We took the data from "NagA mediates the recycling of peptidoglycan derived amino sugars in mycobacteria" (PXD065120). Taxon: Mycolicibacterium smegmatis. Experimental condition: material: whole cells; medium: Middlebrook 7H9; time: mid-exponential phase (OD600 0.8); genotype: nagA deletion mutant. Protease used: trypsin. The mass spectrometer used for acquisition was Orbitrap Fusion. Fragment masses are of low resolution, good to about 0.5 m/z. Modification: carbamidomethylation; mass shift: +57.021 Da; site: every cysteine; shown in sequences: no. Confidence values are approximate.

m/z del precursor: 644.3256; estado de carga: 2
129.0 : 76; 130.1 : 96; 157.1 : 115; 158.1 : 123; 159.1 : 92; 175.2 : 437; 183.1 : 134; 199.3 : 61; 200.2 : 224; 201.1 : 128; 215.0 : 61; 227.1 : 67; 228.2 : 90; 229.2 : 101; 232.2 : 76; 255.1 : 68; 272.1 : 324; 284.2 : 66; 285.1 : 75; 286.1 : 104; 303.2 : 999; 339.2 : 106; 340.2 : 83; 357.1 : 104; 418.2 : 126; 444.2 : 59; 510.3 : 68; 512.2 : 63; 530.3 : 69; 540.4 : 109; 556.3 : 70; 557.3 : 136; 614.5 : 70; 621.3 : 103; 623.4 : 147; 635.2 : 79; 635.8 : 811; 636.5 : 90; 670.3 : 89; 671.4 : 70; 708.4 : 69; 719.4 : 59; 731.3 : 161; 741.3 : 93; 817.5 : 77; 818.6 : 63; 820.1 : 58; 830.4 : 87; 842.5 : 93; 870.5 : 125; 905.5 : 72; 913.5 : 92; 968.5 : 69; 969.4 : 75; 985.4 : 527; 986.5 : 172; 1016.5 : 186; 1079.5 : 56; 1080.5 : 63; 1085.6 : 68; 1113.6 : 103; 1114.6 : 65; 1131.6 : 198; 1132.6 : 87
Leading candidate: RDWVIAEDGAR
How sure: firm
PTMs: none | Formula: C55H86N18O18 | Monoisotopic mass: 1286.6367 Da | Intensity explained: 67% | Backbone bonds with an ion: 9 of 10 | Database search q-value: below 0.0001 | Protein: Protease 2 (MSMEG_5839, A0R4H9) | Organism: Mycolicibacterium smegmatis
Matched peaks:
ion	m/z
y3	303.2
prec-18^2	635.8
b8	985.4
y1	175.2
b2	272.1
y10	1131.6
y9	1016.5
b8 M+1	986.5
y7	731.3
b4	557.3
y4	418.2
b7	870.5
y1-17	158.1
y1-18	157.1
y3-17	286.1
b10	1113.6
y2-17	229.2
b6	741.3
a7	842.5
immonium W	159.1
y2-18	228.2
b5	670.3
y8	830.4
y10 M+1	1132.6
a1	129.0
y3-18	285.1
y5-17	530.3
b8-17	968.5
a10	1085.6
b2-17	255.1